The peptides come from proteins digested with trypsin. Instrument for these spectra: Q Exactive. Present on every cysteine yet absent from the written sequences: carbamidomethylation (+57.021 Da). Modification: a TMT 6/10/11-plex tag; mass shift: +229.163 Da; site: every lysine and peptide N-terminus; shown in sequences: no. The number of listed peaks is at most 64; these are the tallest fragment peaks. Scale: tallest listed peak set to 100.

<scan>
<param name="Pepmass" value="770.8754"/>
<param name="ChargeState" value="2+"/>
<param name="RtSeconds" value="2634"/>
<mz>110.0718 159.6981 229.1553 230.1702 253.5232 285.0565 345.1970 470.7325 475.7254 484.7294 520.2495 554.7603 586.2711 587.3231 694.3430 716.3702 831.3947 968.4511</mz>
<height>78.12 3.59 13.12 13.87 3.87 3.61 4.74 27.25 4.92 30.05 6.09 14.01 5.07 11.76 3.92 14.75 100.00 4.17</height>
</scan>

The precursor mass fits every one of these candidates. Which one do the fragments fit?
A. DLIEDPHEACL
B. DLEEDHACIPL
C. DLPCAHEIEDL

B = DLEEDHACIPL. Matched b and y ions: 1 for A, 8 for B and 1 for C.

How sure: high
Peak identities: H immonium (110.0718) | y2 (229.1553) | intact tag (230.1702) | b1 (345.1970) | b6-H2O++ (475.7254) | b6++ (484.7294) | b7++ (520.2495) | b3 (587.3231) | b4 (716.3702) | b5 (831.3947) | b6 (968.4511)